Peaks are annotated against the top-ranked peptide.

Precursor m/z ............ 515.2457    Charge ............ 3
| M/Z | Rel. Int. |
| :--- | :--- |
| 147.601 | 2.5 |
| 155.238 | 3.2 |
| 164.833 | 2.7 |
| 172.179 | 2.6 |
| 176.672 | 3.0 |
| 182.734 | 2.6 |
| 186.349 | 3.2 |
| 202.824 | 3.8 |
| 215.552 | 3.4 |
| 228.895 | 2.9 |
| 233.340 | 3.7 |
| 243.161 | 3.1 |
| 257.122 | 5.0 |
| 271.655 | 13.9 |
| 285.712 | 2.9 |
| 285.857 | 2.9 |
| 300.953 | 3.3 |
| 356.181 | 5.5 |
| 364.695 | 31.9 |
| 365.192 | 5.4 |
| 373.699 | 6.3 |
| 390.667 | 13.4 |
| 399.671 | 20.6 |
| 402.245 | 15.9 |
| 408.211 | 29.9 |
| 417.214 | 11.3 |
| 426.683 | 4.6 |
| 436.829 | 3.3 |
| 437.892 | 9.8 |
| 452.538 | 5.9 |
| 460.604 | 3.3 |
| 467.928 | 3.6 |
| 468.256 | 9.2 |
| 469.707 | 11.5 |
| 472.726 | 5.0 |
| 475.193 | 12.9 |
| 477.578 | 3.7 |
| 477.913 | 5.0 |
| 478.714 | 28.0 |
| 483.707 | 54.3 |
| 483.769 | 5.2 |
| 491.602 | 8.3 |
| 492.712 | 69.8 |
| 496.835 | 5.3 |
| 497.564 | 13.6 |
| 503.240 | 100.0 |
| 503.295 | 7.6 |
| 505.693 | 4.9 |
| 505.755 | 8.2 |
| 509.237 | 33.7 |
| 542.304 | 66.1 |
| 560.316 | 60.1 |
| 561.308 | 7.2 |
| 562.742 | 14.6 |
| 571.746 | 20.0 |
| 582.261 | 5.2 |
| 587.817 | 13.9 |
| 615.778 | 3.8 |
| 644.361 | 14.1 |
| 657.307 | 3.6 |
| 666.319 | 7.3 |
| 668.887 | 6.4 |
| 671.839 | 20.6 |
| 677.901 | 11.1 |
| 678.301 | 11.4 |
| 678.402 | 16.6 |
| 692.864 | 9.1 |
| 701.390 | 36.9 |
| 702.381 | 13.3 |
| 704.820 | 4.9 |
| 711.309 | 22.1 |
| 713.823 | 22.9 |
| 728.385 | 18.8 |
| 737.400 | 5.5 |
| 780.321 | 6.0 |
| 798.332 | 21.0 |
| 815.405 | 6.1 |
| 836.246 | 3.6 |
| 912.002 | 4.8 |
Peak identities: 402.245 y4, 503.295 y5 +T, 560.316 y6 +G, 373.699 y7++ +W, 417.214 y8++ +S, 582.261 b6, 711.309 b7 +E, 798.332 b8 +S, 399.671 b8++, 492.712 b9++ +W, 571.746 b11++ +GT, 678.301 b13++ +GR, 713.823 b14++ +A, 542.304 y6-H2O, 271.655 y6-H2O++, 728.385 y7-H2O, 364.695 y7-H2O++, 365.192 y7-NH3++, 815.405 y8-H2O, 408.211 y8-H2O++, 472.726 y9-H2O++, 666.319 y13-H2O++, 780.321 b8-H2O, 390.667 b8-H2O++, 483.707 b9-H2O++, 562.742 b11-H2O++, 704.820 b14-H2O++, 509.237 precursor-H2O+++
Sequence: GHQTSAESWGTGRAV - very high, 99%
PTMs: none
Molecular formula: C64H98N22O23
Precursor mass error: -1.5 ppm
Matched intensity: 56%
Backbone bonds with an ion: 8 of 14
Taxon: Homo sapiens
Observed mass: 1542.715 Da
Residues whose order the peaks leave open: G1-A6, G12-R13

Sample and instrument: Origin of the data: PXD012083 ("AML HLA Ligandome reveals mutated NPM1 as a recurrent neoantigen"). organism=Homo sapiens. Sample preparation did not include digestion with a protease. The spectra were recorded with CID fragmentation.